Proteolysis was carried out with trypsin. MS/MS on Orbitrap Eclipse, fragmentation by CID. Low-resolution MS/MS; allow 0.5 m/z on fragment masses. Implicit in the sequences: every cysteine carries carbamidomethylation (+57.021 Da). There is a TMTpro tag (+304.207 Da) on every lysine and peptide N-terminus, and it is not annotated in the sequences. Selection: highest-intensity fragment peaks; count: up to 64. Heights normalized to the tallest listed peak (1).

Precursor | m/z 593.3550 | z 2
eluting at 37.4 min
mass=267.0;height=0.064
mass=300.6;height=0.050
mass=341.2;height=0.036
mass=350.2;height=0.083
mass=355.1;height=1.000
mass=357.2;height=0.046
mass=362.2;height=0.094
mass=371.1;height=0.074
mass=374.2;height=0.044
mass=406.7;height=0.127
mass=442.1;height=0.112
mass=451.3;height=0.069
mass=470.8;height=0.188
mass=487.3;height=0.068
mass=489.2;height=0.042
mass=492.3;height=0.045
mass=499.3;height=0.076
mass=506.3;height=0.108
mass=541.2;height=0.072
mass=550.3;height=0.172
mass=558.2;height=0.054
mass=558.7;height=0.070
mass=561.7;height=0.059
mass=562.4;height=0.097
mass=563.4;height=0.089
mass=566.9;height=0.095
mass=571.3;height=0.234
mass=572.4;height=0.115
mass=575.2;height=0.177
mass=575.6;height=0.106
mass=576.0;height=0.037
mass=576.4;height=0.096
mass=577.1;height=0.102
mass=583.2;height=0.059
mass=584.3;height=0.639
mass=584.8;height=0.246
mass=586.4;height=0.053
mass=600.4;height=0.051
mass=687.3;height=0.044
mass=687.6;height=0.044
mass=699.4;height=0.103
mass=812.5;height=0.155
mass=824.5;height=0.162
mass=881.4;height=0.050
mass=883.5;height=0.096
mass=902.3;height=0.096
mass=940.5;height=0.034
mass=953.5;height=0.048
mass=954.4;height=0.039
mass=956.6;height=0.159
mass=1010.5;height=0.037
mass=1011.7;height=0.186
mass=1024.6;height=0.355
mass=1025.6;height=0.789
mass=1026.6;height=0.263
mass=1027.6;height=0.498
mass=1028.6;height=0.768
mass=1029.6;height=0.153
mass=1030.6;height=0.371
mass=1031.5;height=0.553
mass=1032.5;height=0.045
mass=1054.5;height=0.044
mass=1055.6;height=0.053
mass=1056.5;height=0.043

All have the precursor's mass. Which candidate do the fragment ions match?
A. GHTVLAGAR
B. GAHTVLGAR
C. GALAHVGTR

Which one? A, GHTVLAGAR.

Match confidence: 0.99
Fragment assignments: 350.2 -> b4²⁺, 357.2 -> y4-NH3, 362.2 -> b1, 374.2 -> y4, 406.7 -> b5²⁺, 470.8 -> b7²⁺, 487.3 -> y5, 499.3 -> b2, 506.3 -> b8²⁺, 584.3 -> p-H2O²⁺, 586.4 -> y6, 600.4 -> b3, 687.6 -> y7, 699.4 -> b4, 812.5 -> b5, 824.5 -> y8, 883.5 -> b6, 940.5 -> b7, 1011.7 -> b8